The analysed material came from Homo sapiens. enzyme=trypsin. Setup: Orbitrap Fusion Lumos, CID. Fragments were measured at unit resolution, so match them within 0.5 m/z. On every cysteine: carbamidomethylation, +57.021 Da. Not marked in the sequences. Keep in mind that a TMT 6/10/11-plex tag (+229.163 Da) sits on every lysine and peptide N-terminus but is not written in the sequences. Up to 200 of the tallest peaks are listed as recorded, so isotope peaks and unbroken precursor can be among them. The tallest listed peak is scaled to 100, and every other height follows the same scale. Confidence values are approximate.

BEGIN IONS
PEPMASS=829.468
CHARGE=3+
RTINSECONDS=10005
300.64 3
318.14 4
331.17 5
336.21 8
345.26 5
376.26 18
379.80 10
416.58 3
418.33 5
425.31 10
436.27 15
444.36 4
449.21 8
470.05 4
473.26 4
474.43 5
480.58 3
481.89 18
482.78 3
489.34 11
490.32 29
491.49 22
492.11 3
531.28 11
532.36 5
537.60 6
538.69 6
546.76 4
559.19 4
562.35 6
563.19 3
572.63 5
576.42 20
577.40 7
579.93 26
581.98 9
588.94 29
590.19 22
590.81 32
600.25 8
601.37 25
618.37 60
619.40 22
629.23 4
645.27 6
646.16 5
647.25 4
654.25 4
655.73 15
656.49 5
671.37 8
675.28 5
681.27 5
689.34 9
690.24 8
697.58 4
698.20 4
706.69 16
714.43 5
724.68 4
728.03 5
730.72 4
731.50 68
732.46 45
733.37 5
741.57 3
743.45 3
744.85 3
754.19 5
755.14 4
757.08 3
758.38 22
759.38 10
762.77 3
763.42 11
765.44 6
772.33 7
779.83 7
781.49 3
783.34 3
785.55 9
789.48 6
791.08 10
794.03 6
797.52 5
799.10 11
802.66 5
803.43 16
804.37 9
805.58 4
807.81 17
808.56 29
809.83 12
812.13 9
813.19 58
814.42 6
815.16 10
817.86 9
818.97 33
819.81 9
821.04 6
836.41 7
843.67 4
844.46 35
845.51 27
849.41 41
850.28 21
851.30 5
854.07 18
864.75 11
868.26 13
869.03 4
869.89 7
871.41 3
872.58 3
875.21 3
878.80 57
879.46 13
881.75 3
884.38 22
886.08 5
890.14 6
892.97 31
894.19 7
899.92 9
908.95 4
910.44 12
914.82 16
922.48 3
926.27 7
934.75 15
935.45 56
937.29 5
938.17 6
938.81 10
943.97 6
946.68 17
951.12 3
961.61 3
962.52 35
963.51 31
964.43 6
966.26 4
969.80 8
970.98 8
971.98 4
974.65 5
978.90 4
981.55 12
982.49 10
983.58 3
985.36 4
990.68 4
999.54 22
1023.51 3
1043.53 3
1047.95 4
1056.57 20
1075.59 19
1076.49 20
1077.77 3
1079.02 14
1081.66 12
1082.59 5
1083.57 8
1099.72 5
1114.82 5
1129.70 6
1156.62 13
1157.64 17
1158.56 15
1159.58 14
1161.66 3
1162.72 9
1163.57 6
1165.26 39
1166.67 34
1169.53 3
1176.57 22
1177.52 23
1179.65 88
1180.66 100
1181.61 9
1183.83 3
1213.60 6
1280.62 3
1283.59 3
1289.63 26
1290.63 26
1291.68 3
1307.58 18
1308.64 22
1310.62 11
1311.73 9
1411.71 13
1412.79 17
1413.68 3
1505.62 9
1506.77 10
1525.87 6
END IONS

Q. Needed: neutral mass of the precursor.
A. In daltons, 2485.382, from (m/z − 1.00728) × 3.

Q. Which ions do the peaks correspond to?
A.
- 376.26: y(1)
- 490.32: y(2)
- 731.50: y(4)
- 844.46: y(5)
- 981.55: y(6)
- 1179.65: y(8)
- 590.81: y(8)++
- 1411.71: y(10)
- 706.69: y(10)++
- 763.42: y(11)++
- 331.17: b(1)
- 418.33: b(2)
- 531.28: b(3)
- 689.34: b(5)
- 849.41: b(6)
- 962.52: b(7)
- 1075.59: b(8)
- 1176.57: b(9)
- 588.94: b(9)++
- 878.80: b(14)++
- 999.54: b(16)++
- 1161.66: y(8)-H2O
- 1162.72: y(8)-NH3
- 671.37: b(5)-H2O
- 579.93: b(9)-H2O++
- 1289.63: b(10)-H2O
- 813.19: b(13)-H2O++
- 601.37: y(3)-NH3 or b(4)-NH3
- 618.37: y(3) or b(4)
- 935.45: y(14)++ or b(15)++
- 532.36: b(3) 13C
- 850.28: b(6) 13C
- 982.49: y(6) 13C
- 1163.57: y(8)-NH3 13C
- 1290.63: b(10)-H2O 13C

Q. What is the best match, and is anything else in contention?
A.
  TSLSACIITMPTHLIQNK [99%]